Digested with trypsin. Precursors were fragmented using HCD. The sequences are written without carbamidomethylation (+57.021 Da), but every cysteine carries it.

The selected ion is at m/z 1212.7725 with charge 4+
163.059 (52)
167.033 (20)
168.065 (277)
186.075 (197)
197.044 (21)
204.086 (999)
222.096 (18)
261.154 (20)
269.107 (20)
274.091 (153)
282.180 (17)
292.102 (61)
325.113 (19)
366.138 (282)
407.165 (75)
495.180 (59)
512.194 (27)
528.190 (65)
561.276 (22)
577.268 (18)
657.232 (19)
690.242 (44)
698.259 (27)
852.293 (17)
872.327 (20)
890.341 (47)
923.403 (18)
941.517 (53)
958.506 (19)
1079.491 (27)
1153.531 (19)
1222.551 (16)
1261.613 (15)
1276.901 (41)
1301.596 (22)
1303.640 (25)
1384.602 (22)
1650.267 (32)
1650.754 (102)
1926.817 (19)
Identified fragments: none
Matches: unassigned
Precursor neutral mass: 4847.061 Da